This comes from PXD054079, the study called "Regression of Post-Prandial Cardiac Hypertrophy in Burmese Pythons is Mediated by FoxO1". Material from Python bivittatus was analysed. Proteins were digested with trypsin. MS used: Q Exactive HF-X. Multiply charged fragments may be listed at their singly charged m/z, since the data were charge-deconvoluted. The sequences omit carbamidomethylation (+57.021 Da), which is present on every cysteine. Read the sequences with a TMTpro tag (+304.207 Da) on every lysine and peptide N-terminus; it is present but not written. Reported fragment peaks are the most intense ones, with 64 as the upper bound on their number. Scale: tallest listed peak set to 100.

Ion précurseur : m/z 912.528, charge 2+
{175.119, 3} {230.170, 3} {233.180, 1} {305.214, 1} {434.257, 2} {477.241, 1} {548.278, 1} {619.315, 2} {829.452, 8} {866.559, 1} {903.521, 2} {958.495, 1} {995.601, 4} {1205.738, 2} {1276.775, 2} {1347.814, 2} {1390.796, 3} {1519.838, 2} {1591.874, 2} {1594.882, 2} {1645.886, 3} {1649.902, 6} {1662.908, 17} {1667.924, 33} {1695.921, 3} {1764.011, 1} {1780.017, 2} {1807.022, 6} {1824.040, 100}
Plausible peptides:
1. EKEPIAASTNR (99%)
Chemical formula: C66[13C]14H136N18[15N]4O25; Explained intensity: 63%; Source protein: Spectrin alpha chain, non-erythrocytic 1 (SPTAN1, A0A9F2WB58); Residues: 814-824; Neutral mass: 1823.041 Da; Stretches of unproven order: P4-I5, S8-N10
Marked peaks:
175.119 y1
305.214 cleaved tag
434.257 b1
477.241 y4
548.278 y5
619.315 y6
829.452 y8
866.559 b2
903.521 p-H2O^2
958.495 y9
995.601 b3
1205.738 b5
1276.775 b6
1347.814 b7
1390.796 y10
1824.040 p